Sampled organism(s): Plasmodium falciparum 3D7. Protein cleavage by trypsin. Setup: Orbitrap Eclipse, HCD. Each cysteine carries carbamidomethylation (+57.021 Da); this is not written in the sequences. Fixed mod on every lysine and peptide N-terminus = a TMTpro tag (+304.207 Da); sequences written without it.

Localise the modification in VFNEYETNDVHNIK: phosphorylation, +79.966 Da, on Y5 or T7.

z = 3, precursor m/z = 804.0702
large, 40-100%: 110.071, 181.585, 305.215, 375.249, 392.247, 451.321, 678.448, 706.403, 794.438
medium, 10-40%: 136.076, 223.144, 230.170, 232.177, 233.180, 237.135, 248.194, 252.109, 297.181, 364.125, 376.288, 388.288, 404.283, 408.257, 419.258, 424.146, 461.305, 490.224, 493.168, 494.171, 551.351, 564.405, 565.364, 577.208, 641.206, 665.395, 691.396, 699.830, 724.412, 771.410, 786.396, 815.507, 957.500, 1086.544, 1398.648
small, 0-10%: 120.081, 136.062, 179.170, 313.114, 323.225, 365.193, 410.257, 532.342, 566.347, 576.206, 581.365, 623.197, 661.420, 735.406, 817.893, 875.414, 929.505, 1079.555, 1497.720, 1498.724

Looking at b5 at 957.500 and b6 at 1086.544, the match is with T7, not with Y5. Site = T7; peptide = VFNEYET[Phospho]NDVHNIK.

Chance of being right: 0.99
Matched peaks: y1 451.321, y2 564.405, y3 678.448, y4 815.507, y4^2+ 408.257, b1 404.283, b2 551.351, b3 665.395, b4 794.438, b5 957.500, b6 1086.544, y3-NH3 661.420, b9-H3PO4 1398.648, b10-H3PO4 1497.720, b11-H3PO4^2+ 817.893, a1 376.288, a5 929.505, p-H3PO4^3+ 771.410, int(HNI) 365.193, immonium H 110.071, immonium F 120.081, immonium Y 136.076, intact tag 305.215, b10-H3PO4 M+1 1498.724